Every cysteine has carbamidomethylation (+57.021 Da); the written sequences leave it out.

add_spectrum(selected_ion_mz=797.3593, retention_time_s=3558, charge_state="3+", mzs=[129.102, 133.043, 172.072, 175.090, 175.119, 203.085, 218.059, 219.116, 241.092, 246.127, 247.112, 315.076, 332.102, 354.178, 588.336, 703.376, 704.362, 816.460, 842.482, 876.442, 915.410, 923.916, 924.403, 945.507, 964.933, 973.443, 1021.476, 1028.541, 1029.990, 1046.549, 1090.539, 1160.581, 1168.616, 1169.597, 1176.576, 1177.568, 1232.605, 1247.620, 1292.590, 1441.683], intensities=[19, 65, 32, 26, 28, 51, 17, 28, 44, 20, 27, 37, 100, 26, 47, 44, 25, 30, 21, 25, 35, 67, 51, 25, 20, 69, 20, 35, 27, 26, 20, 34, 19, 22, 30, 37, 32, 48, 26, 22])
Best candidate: NGCIVCNMGHSNTEIDVNSLR [99%]
Modified residues: only the fixed ones
Elemental formula: C94H156N32O35S3
Error: -0.5 ppm
Backbone bonds with an ion: 13 of 20
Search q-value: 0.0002
Precursor neutral mass: 2389.056 Da
Residues the ladder does not order: N1-G2, C6-M8, G9-H10, V17-L20
Fragment annotation: y1 = 175.119 | y5 = 588.336 | y6 = 703.376 | y7 = 816.460 | y8 = 945.507 | y9 = 1046.549 | y10 = 1160.581 | y11 = 1247.620 | y13 = 1441.683 | y16++ = 923.916 | y17++ = 973.443 | y18++ = 1029.990 | b2 = 172.072 | b3 = 332.102 | y9-H2O = 1028.541 | y16-NH3++ = 915.410 | y17-NH3++ = 964.933 | y18-NH3++ = 1021.476 | b3-NH3 = 315.076 | int. GC = 218.059 | imm(C(cam)) = 133.043

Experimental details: The proteins were cleaved with trypsin. Spectrometer: Q Exactive HF.